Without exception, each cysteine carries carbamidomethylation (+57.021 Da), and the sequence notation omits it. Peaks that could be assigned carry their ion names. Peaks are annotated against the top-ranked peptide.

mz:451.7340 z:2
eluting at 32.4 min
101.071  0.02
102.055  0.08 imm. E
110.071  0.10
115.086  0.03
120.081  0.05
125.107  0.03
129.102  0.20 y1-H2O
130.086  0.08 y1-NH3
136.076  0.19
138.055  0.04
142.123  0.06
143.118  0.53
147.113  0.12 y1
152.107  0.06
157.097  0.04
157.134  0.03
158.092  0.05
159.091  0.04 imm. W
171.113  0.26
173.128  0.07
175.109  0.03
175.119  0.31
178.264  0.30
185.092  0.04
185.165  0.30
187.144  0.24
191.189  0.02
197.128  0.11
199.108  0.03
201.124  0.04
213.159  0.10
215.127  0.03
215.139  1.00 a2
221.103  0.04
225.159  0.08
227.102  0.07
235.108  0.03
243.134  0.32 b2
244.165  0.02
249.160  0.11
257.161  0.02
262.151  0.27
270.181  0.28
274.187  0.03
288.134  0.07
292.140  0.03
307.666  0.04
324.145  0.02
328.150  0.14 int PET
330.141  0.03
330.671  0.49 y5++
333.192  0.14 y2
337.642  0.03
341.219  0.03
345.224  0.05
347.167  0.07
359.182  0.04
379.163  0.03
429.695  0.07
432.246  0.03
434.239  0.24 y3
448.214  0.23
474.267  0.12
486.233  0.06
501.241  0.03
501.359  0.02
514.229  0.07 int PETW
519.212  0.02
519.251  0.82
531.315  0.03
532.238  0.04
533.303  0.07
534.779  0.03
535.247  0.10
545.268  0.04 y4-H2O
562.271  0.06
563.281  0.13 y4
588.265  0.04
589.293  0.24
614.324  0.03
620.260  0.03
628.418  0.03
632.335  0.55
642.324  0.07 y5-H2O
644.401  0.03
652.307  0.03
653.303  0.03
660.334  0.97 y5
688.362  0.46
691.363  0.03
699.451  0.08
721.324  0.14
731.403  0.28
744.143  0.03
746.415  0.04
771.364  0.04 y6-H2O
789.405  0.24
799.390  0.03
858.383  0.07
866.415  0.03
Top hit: LEPETWK (prob. 0.98)
Modifications: none
Intensity explained: 32%
Cleavages seen: 5 of 6
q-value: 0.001
Protein: Phosphatidylinositol transfer protein alpha isoform (PITPNA, A0A096P2A0)
Location: 128-134
Precursor neutral mass: 901.453 Da
Probably co-isolated: GIVIATGDR, 2+, precursor 451.26. Ions: 171.113 = b2, 175.119 = y1, 270.181 = b3, 347.167 = y3, 448.214 = y4, 519.251 = y5, 632.335 = y6, 731.403 = y7

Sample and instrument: The sample: organism: Papio (baboon). Digestion was done with trypsin. Run on Orbitrap Fusion Lumos, fragmented with HCD.